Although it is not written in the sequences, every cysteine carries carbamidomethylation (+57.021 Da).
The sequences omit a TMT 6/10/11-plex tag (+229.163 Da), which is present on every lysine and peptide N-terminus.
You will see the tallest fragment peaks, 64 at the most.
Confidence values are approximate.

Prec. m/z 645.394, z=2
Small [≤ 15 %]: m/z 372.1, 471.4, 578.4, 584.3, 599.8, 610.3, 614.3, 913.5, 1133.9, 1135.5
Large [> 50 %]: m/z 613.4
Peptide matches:
#1 M[Oxidation]ALLATVLGR 60%
#2 something else 40%
Measured neutral mass: 1288.773 Da
What each peak is: no ion series assigned

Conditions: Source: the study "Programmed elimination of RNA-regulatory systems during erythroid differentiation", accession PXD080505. The study's record names Homo sapiens and Mus musculus. Sample conditions: material: sorted blood reticulocytes; method: TMT multiplexed, SPS-MS3 with FAIMS; fraction: BPRP fraction 01. Proteolysis was carried out with trypsin. Peptides were fragmented with CID. The fragment scans are low resolution (about ±0.5 m/z).